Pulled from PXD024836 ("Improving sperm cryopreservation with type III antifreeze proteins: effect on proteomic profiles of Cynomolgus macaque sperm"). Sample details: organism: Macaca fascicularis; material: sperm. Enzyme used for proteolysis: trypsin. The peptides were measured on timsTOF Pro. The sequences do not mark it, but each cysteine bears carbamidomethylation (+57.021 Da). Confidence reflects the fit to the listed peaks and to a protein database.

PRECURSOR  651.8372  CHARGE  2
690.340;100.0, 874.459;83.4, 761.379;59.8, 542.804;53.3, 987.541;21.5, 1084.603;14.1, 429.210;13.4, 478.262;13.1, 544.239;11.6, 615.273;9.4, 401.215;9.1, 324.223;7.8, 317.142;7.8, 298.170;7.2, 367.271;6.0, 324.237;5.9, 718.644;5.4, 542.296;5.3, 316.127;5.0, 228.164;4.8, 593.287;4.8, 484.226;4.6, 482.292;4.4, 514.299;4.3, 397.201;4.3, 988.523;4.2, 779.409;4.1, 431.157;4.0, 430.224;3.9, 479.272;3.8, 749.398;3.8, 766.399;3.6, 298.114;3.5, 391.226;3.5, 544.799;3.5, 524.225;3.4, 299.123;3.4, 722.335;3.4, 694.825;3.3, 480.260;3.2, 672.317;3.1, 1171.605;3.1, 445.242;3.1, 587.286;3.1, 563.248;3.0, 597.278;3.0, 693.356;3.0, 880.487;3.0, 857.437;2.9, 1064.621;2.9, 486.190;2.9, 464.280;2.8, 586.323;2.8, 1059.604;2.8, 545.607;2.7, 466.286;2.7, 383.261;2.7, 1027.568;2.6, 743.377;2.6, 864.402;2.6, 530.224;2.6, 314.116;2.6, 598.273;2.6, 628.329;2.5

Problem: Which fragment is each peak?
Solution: 391.226 y3+ +MLK; 478.262 y4+ +S; 593.287 y5+ +D; 690.340 y6+ +P; 761.379 y7+ +A; 874.459 y8+ +L; 987.541 y9+ +L; 1084.603 y10+ +P; 542.804 y10++; 1171.605 y11+ +S; 586.323 y11++; 316.127 b3+ +MSP; 429.210 b4+ +L; 542.296 b5+ +L; 672.317 y6-H2O+; 743.377 y7-H2O+; 857.437 y8-NH3+; 298.114 b3-H2O+; 401.215 a4+; 514.299 a5+; 298.170 int(SPL); 324.223 int(PLL); 397.201 int(LAPD); 431.157 int(PDSM); 544.239 int(PDSML)

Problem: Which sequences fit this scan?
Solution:
#1 MSPLLAPDSMLK 99%

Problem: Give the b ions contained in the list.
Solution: b3, b4 and b5.